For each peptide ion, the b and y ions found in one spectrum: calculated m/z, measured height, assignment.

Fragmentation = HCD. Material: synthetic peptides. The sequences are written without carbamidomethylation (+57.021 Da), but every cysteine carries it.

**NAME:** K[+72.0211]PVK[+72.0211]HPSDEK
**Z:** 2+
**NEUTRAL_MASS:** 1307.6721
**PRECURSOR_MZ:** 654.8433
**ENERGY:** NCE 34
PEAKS
147.113(290) = y1
276.155(595) = y2
298.176(165) = b2
397.245(980) = b3
506.259(129) = y8^2
517.269(135) = b8^2
554.785(999) = y9^2
575.267(999) = y5
597.361(229) = b4
712.326(425) = y6
734.420(430) = b5
912.442(359) = y7
1011.511(314) = y8
1033.531(545) = b8
1108.563(960) = y9
1162.574(197) = b9
END

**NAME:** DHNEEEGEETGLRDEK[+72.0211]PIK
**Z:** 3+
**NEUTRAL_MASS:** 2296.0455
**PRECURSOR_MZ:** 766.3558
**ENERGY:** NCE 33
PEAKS
147.113(219) = y1
253.093(999) = b2
260.197(31) = y2
357.250(348) = y3
367.136(166) = b3
496.179(108) = b4
535.189(7) = b9^2
557.366(83) = y4
564.325(8) = y9^2
614.848(86) = y10^2
625.221(64) = b5
679.370(53) = y11^2
686.408(87) = y5
743.891(7) = y12^2
748.816(15) = b13^2
754.264(56) = b6
772.402(151) = y13^2
801.435(20) = y6
806.330(38) = b14^2
811.285(24) = b7
836.923(133) = y14^2
870.851(135) = b15^2
901.444(178) = y15^2
940.328(40) = b8
965.966(205) = y16^2
970.909(194) = b16^2
1019.435(35) = b17^2
1022.987(541) = y17^2
1069.370(39) = b9
1070.620(8) = y8
1075.977(25) = b18^2
1127.642(29) = y9
1170.418(7) = b10
1228.690(34) = y10
1340.524(7) = b12
1357.732(26) = y11
1486.775(8) = y12
1543.796(29) = y13
1672.839(11) = y14
1740.694(10) = b15
1801.881(7) = y15
END

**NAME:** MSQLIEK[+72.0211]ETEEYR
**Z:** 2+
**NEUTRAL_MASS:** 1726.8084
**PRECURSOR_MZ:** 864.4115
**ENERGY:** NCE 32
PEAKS
175.119(250) = y1
219.080(40) = b2
338.182(243) = y2
347.138(562) = b3
460.222(503) = b4
467.225(117) = y3
516.258(14) = b8^2
573.307(67) = b5
578.262(13) = y8^2
596.267(171) = y4
691.346(14) = y10^2
697.315(241) = y5
702.349(22) = b6
826.358(399) = y6
902.465(7) = b7
1026.474(508) = y7
1155.516(999) = y8
1268.600(630) = y9
1381.685(268) = y10
1509.743(32) = y11
1596.775(25) = y12
END

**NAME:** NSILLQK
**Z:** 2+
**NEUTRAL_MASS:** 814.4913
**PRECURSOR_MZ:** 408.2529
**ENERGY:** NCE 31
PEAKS
147.113(994) = y1
202.082(6) = b2
275.171(411) = y2
315.166(816) = b3
351.231(119) = y6^2
388.255(390) = y3
428.250(235) = b4
501.340(999) = y4
541.334(54) = b5
701.456(584) = y6
END

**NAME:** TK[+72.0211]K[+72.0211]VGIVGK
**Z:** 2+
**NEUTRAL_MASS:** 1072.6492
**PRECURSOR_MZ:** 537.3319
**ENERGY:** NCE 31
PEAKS
147.113(232) = y1
204.134(875) = y2
302.171(525) = b2
303.203(475) = y3
329.692(9) = b5^2
386.750(28) = y7^2
416.287(58) = y4
473.308(468) = y5
486.808(208) = y8^2
502.287(403) = b3
572.377(532) = y6
601.356(48) = b4
658.377(94) = b5
771.461(97) = b6
772.493(999) = y7
870.529(14) = b7
972.609(82) = y8
END

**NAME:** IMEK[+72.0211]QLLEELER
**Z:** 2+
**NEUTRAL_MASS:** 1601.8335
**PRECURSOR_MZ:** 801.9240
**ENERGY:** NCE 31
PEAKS
175.119(495) = y1
245.132(447) = b2
304.162(155) = y2
374.174(146) = b3
417.246(260) = y3
515.282(40) = y8^2
529.284(33) = b8^2
546.288(391) = y4
574.291(122) = b4
615.340(120) = y9^2
675.331(696) = y5
679.862(28) = y10^2
702.349(144) = b5
745.382(27) = y11^2
788.415(927) = y6
815.433(83) = b6
901.499(999) = y7
928.517(20) = b7
1029.557(950) = y8
1186.602(32) = b9
1229.674(473) = y9
1299.687(12) = b10
1358.716(593) = y10
1489.757(43) = y11
END

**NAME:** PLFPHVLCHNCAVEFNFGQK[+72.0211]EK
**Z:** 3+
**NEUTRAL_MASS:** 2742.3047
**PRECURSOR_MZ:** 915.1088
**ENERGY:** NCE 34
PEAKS
147.113(172) = y1
211.144(999) = b2
276.155(71) = y2
358.213(170) = b3
455.265(70) = b4
476.271(198) = y3
592.324(57) = b5
661.352(167) = y5
691.393(51) = b6
808.420(103) = y6
911.432(150) = b15^2
922.463(124) = y7
1069.531(129) = y8
1134.527(63) = b19^2
1198.574(340) = y9
END

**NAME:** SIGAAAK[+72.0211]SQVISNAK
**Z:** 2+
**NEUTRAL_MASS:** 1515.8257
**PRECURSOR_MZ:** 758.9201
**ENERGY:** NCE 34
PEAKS
147.113(78) = y1
201.123(238) = b2
218.150(113) = y2
258.145(579) = b3
329.182(205) = b4
332.193(122) = y3
400.219(112) = b5
419.225(583) = y4
471.256(136) = b6
523.796(76) = y9^2
532.309(400) = y5
559.314(28) = y10^2
631.377(216) = y6
671.372(32) = b7
715.404(28) = y14^2
846.468(999) = y8
985.531(37) = b10
1046.584(541) = y9
1117.621(599) = y10
1188.658(447) = y11
1259.695(38) = y12
1316.717(416) = y13
END

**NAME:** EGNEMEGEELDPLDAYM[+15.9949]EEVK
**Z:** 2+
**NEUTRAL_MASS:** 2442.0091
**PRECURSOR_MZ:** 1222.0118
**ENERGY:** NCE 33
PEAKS
147.113(127) = y1
187.071(124) = b2
246.181(143) = y2
301.114(331) = b3
375.224(51) = y3
430.157(324) = b4
504.266(133) = y4
561.197(135) = b5
651.302(221) = y5
690.240(104) = b6
747.261(59) = b7
814.365(213) = y6
876.304(85) = b8
885.402(355) = y7
1000.429(249) = y8
1005.347(63) = b9
1113.513(46) = y9
1210.566(999) = y10
1233.458(36) = b11
1325.593(300) = y11
1438.677(140) = y12
1567.720(84) = y13
1753.784(115) = y15
1882.826(44) = y16
END

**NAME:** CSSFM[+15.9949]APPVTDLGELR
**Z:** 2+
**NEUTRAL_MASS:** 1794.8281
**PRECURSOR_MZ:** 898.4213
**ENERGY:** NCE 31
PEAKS
175.119(362) = y1
288.203(104) = y2
474.267(87) = y4
500.277(32) = y9^2
548.803(333) = y10^2
584.322(8) = y11^2
587.351(201) = y5
702.378(61) = y6
774.890(14) = y14^2
803.426(136) = y7
902.494(7) = y8
999.547(185) = y9
1096.600(999) = y10
1167.637(306) = y11
1314.672(83) = y12
1461.741(23) = y13
1548.773(6) = y14
END

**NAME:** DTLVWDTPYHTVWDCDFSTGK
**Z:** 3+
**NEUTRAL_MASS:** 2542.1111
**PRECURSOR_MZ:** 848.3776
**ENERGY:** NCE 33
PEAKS
147.113(236) = y1
204.134(300) = y2
217.082(608) = b2
305.182(349) = y3
330.166(999) = b3
392.214(390) = y4
429.234(260) = b4
539.282(311) = y5
615.314(77) = b5
654.309(88) = y6
726.814(311) = y12^2
814.340(309) = y7
831.388(39) = b7
856.872(286) = y14^2
907.396(351) = y15^2
929.367(249) = y8
964.910(178) = y16^2
1057.949(473) = y17^2
1107.484(175) = y18^2
1115.446(610) = y9
1164.026(45) = y19^2
1214.515(317) = y10
1315.562(506) = y11
1452.621(209) = y12
1615.685(66) = y13
1712.737(99) = y14
END